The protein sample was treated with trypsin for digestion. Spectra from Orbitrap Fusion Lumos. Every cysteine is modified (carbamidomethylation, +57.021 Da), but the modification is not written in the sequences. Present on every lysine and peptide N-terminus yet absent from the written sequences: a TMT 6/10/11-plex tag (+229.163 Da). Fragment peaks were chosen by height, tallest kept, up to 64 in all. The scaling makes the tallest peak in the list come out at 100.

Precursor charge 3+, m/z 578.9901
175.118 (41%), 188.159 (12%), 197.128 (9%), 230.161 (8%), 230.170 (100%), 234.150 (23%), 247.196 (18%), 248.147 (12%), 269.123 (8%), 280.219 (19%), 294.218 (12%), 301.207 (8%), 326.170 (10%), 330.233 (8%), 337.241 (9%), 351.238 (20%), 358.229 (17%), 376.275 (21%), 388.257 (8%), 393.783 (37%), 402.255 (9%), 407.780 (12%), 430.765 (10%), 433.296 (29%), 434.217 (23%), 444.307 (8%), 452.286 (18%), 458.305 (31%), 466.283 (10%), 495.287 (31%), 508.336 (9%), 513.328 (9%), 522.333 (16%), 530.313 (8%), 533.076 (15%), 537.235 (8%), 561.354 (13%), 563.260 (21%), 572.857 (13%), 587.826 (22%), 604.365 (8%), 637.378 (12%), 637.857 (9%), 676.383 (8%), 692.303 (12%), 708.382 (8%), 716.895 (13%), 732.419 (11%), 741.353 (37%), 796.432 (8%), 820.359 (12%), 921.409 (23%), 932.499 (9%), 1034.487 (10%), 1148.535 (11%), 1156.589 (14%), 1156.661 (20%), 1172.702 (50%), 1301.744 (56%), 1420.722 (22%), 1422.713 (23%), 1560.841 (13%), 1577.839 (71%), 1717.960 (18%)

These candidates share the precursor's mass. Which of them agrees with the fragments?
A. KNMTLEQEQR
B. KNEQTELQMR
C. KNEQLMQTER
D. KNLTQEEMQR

Option D: KNLTQEEMQR.

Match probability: 0.99
Fragment matches:
whole tag: 230.170
b7: 1301.744
b6: 1172.702
y1: 175.118
b4 2+: 458.305
y7: 921.409
y3: 434.217
y4: 563.260
b2 2+: 351.238
b5 2+: 522.333
b9: 1560.841
b8 2+: 716.895
b1 2+: 294.218
y6: 820.359
b3 2+: 407.780
y5: 692.303
y9: 1148.535
y8: 1034.487
b5-H2O 2+: 513.328
b8-NH3 2+: 708.382